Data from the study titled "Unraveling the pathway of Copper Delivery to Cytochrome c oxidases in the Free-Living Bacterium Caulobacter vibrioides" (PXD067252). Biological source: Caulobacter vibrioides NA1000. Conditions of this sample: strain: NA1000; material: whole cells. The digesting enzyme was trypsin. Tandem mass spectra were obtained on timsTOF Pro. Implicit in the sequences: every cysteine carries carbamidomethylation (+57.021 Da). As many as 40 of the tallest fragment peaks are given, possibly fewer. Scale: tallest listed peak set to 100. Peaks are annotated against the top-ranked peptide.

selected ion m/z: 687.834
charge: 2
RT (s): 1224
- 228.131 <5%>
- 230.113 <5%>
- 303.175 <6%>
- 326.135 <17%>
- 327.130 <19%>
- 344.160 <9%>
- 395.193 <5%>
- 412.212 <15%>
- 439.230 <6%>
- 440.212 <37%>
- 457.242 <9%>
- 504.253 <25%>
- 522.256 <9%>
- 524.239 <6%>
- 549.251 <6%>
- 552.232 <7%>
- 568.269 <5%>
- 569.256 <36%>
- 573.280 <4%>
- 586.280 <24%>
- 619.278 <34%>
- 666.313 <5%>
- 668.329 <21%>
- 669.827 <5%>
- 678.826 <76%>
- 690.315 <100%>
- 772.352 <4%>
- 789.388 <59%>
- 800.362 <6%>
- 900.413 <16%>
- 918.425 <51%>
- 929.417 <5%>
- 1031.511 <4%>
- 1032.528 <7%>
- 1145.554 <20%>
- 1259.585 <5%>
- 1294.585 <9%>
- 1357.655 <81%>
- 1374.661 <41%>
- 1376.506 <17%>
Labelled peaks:
303.175  y3 +GAR
504.253  y5 +NS
619.278  y6 +D
690.315  y7 +A
789.388  y8 +V
395.193  y8(2+)
918.425  y9 +E
1031.511  y10 +L
1145.554  y11 +N
573.280  y11(2+)
230.113  b2 +QT
344.160  b3 +N
457.242  b4 +L
586.280  b5 +E
772.352  y8-NH3
900.413  y9-H2O
327.130  b3-NH3
439.230  b4-H2O
440.212  b4-NH3
568.269  b5-H2O
569.256  b5-NH3
668.329  b6-NH3
678.826  p-H2O(2+)
1374.661  p
Peptide matches:
1. QTNLEVADNSGAR, 99%
Modified residues: none
Formula: C54H91N19O23
Monoisotopic mass: 1373.6535 Da
Share of listed intensity explained: 75%
Bond coverage: 8 of 12
Source protein: Large ribosomal subunit protein uL14 (rplN, B8H4E4)
Residues: 5-17
Termini: one end was not made by the enzyme